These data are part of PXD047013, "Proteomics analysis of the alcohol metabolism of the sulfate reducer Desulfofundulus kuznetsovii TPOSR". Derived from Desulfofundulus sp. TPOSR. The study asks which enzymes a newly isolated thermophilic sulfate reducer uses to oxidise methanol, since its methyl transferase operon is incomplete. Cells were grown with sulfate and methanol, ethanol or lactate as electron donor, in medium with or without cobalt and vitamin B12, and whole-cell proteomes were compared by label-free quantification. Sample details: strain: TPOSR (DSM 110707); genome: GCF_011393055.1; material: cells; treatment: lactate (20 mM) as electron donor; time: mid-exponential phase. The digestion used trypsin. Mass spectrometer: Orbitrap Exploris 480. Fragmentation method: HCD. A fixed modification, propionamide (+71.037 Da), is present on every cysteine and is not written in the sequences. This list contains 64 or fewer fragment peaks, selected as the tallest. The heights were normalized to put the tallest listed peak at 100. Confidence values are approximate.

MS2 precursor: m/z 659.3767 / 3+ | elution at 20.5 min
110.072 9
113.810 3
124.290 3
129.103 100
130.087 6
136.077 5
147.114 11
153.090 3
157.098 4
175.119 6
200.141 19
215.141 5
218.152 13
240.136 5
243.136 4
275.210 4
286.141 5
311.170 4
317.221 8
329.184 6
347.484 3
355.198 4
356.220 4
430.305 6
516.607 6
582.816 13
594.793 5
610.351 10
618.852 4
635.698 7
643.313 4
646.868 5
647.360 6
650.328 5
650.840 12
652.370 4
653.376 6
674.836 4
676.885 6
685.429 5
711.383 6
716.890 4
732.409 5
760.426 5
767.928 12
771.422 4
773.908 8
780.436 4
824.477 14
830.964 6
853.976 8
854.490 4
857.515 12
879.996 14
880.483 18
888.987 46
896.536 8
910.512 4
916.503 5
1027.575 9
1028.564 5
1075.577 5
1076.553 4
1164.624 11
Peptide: AKELLEKHMDTLHLVAK - high
Molecular formula: C88H150N24O25S
Source protein: ATP-dependent zinc metalloprotease FtsH (ftsH, A0A1M6DXY9)
Protein positions: 565-581
Neutral mass: 1975.108 Da
Explained peaks: 147.114 [y(1)]; 218.152 [y(2)]; 317.221 [y(3)]; 430.305 [y(4)]; 896.536 [y(8)]; 1027.575 [y(9)]; 1164.624 [y(10)]; 582.816 [y(10) 2+]; 646.868 [y(11) 2+]; 711.383 [y(12) 2+]; 767.928 [y(13) 2+]; 824.477 [y(14) 2+]; 888.987 [y(15) 2+]; 635.698 [y(16) 3+]; 200.141 [b(2)]; 329.184 [b(3)]; 773.908 [b(13) 2+]; 879.996 [b(15) 2+]; 129.103 [y(1)-H2O]; 130.087 [y(1)-NH3]; 880.483 [y(15)-NH3 2+]; 311.170 [b(3)-H2O]; 653.376 [precursor-H2O 3+]; 215.141 [internal-TL]; 243.136 [internal-EL]; 356.220 [internal-ELL]; 110.072 [imm H]